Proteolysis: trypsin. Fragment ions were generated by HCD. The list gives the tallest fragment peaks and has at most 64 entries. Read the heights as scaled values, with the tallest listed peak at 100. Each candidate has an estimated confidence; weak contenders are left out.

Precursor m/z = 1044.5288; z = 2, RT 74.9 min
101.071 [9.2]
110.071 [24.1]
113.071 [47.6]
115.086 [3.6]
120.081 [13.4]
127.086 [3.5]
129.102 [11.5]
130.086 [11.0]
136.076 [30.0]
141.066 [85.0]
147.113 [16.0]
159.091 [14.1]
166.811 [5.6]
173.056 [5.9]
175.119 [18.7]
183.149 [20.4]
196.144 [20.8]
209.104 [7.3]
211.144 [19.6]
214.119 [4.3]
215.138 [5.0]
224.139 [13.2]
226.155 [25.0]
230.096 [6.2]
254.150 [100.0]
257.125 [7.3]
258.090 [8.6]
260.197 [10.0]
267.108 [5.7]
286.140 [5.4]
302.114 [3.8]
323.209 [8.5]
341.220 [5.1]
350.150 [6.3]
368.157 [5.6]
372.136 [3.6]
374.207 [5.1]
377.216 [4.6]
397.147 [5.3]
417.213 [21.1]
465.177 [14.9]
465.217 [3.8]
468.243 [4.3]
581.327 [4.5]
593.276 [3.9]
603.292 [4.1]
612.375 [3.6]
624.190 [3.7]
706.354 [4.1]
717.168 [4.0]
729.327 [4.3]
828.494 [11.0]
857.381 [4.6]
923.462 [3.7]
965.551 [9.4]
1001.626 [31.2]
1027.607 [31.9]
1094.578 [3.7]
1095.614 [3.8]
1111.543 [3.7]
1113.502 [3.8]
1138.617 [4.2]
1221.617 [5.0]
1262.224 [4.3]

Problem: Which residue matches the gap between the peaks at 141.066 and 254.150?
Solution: The gap amounts to 113.084; the matching residue is leucine or isoleucine (L/I) at residue mass 113.084.

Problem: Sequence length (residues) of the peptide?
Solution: It contains 16 residues.

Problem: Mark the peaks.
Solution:
147.113: y1 +K
260.197: y2 +L
828.494: y7
965.551: y8 +H
141.066: b1 +(carb)-P
254.150: b2 +L
417.213: b3 +Y
603.292: b4 +W
129.102: y1-H2O
130.086: y1-NH3
612.375: y5-NH3
113.071: a1
226.155: a2
209.104: int. HA
257.125: int. QQ
267.108: int. EH
302.114: int. WD
350.150: int. YW
465.177: int. YWD
465.217: int. HAQQ
101.071: immonium Q
110.071: immonium H
136.076: immonium Y
159.091: immonium W

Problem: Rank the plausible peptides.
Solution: (carb)-PLYWDLYEHAQQQLLK
Confidence in the match: 0.99

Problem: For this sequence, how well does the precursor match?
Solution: Taking 1044.5311 as the calculated m/z, the error equals -2.2 ppm.

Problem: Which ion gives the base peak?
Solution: The ion observed at m/z 254.150 is b2. It represents the first 2 residues (PL), charge 1+.